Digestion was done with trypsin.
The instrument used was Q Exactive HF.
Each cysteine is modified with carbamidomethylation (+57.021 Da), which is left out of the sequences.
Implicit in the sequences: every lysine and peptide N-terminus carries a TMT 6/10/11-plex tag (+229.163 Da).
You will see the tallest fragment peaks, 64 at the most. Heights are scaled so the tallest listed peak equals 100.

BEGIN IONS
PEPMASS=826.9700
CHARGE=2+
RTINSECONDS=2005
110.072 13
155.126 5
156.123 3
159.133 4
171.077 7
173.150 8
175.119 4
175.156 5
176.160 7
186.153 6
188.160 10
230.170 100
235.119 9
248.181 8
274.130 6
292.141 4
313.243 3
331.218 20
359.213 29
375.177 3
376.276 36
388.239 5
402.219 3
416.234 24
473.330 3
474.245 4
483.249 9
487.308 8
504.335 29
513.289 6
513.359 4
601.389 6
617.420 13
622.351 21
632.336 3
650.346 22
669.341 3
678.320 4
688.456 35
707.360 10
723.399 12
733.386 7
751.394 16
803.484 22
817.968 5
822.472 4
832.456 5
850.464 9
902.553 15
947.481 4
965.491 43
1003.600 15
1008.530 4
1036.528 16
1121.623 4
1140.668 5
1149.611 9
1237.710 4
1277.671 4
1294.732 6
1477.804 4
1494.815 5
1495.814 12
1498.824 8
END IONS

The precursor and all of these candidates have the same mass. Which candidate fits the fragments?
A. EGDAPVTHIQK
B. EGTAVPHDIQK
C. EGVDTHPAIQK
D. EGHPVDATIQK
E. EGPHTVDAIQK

The peptide is EGPHTVDAIQK (E). Looking at matched b and y ions, we get 10 for A, 10 for B, 13 for C, 12 for D and 21 for E.

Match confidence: 90%
Explained peaks: {"376.276": "y_1", "504.335": "y_2", "617.420": "y_3", "688.456": "y_4", "803.484": "y_5", "902.553": "y_6", "1003.600": "y_7", "1140.668": "y_8", "1237.710": "y_9", "1294.732": "y_10", "359.213": "b_1", "416.234": "b_2", "513.289": "b_3", "650.346": "b_4", "751.394": "b_5", "850.464": "b_6", "965.491": "b_7", "483.249": "b_7 2+", "1036.528": "b_8", "1149.611": "b_9", "1277.671": "b_10", "487.308": "y_2-NH3", "632.336": "b_4-H2O", "733.386": "b_5-H2O", "832.456": "b_6-H2O", "947.481": "b_7-H2O", "474.245": "b_7-H2O 2+", "331.218": "a_1", "388.239": "a_2", "622.351": "a_4", "723.399": "a_5", "822.472": "a_6", "1008.530": "a_8", "1121.623": "a_9", "817.968": "parent-H2O 2+", "235.119": "int PH", "292.141": "int GPH", "110.072": "imm H", "230.170": "cleaved tag"}